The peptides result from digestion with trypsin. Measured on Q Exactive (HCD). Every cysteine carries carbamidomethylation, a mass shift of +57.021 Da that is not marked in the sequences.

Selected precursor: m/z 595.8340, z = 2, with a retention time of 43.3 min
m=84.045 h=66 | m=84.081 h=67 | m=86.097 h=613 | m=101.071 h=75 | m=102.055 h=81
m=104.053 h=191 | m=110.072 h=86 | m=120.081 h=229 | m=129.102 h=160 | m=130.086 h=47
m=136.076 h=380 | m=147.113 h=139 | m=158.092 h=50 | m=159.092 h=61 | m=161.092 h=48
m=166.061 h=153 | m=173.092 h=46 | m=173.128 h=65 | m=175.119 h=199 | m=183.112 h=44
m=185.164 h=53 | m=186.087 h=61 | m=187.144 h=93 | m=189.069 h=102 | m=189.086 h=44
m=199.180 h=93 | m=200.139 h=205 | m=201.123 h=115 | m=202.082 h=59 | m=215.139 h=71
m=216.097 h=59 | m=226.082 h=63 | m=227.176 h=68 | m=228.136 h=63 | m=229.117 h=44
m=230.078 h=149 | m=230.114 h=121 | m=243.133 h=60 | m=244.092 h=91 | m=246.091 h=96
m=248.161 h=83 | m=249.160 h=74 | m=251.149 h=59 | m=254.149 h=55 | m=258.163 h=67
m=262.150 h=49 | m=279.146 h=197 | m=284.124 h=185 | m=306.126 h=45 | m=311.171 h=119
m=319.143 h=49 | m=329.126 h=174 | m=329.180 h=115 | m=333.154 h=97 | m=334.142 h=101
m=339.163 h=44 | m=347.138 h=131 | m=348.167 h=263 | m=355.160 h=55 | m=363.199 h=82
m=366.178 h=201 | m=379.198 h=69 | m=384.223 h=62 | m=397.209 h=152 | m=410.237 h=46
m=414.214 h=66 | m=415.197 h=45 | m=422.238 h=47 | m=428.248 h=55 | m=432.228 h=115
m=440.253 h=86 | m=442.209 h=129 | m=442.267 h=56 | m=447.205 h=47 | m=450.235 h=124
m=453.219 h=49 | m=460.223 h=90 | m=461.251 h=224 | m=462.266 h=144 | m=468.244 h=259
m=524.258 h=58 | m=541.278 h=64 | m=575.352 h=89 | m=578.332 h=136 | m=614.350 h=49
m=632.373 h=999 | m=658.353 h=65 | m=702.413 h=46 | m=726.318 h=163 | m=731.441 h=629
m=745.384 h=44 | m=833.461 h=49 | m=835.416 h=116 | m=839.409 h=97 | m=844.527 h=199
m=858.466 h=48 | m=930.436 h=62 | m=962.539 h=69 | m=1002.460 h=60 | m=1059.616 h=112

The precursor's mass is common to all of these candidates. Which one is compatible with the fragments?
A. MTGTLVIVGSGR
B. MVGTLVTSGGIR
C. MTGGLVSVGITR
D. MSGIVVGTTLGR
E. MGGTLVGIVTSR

E fits best. Matched b and y ions per candidate: 2 for A, 2 for B, 8 for C, 3 for D and 13 for E.

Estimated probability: 99%
Peak annotations:
ion	m/z
y6+	632.373
y7+	731.441
immonium L/I	86.097
y1+	175.119
y8+	844.527
immonium M	104.053
b4-H2O+	329.126
y4+	462.266
b4+	347.138
b5-H2O+	442.209
GGTL internal	329.180
a5+	432.228
y11+	1059.616
b2+	189.069
b3+	246.091
b5+	460.223
y5+	575.352
y3+	363.199
b6-H2O+	541.278
GGT internal	216.097
y1-NH3+	158.092
y2+	262.150
a4+	319.143